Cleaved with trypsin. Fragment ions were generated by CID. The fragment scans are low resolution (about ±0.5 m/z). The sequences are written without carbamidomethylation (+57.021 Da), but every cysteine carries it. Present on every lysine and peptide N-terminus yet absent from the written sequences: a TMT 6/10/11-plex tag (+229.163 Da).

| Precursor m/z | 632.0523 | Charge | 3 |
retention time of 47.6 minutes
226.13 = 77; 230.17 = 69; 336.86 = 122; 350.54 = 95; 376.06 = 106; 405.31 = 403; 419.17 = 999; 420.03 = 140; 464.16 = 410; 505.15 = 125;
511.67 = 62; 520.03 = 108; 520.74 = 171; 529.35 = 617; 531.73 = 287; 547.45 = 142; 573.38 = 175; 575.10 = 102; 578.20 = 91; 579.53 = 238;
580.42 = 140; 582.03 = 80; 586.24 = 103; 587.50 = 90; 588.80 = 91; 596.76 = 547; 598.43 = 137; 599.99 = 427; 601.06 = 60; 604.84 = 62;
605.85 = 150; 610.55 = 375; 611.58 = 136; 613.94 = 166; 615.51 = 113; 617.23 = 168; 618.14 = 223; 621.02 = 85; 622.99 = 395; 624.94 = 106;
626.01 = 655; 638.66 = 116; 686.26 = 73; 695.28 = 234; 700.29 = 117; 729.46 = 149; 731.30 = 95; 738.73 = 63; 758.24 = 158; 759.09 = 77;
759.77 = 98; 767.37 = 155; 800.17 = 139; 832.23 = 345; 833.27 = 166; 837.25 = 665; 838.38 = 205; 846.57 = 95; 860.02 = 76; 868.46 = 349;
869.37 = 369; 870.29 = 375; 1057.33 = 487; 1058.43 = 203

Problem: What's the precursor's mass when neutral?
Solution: The neutral mass is 1893.135 Da, from (m/z − 1.00728) × 3.

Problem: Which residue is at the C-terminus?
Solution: R, that is, arginine.

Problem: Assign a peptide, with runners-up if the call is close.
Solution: KIHPQTIISGWR
P(correct): 99%

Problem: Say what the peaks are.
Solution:
* 350.54 = b2++
* 419.17 = b3++
* 464.16 = b8+++
* 505.15 = y4+
* 529.35 = y9++
* 531.73 = b5++
* 573.38 = b6-H2O++
* 582.03 = b6++
* 618.14 = y5+
* 626.01 = precursor-H2O+++
* 638.66 = b7++
* 686.26 = b8-H2O++
* 695.28 = b8++
* 700.29 = b2+
* 731.30 = y6+
* 738.73 = b9++
* 758.24 = b10-H2O++
* 767.37 = b10++
* 832.23 = y7+
* 833.27 = y7+ 13C
* 837.25 = b3+
* 838.38 = b3+ 13C
* 1057.33 = y9+
* 1058.43 = y9+ 13C